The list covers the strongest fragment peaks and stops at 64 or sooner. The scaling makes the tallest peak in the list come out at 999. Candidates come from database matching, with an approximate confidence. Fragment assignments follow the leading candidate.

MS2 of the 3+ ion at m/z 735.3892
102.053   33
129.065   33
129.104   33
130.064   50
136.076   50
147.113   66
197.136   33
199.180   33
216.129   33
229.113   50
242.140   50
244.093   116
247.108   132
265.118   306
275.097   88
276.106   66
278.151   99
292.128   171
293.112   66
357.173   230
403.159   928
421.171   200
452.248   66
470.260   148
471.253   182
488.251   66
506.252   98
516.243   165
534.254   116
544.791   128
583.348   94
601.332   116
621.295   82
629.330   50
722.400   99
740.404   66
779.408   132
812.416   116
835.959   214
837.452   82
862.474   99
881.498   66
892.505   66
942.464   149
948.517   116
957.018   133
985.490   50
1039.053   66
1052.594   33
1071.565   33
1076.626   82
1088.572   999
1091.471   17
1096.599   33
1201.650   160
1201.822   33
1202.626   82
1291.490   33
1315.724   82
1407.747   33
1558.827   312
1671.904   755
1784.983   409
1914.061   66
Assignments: 102.053 (a1); 129.104 (y1-H2O); 136.076 (imm(Y)); 147.113 (y1); 244.093 (DQ internal); 265.118 (a2); 278.151 (y2); 292.128 (YQ internal); 293.112 (b2); 403.159 (b3-H2O); 421.171 (b3); 470.260 (QIID internal); 488.251 (y4-H2O); 516.243 (b4-H2O); 534.254 (b4); 544.791 (y9 2+); 601.332 (y10 2+); 621.295 (y5); 629.330 (b5-H2O); 779.408 (y13 2+); 835.959 (y14 2+); 862.474 (y7); 892.505 (y15 2+); 985.490 (b8-H2O); 1088.572 (y9); 1201.650 (y10)
Top candidate: EYQIIDQLLPELKDEVMK (confidence 0.99)
Modifications: none
Molecular formula: C99H162N22O32S
Theoretical neutral mass: 2203.1446 Da
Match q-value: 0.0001
Measured neutral mass: 2203.146 Da

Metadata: Experimental condition: organism: Schwanniomyces etchellsii; strain: CECT 11406; material: yeast cells. Proteins were digested with trypsin. Spectra were acquired on TripleTOF 6600+.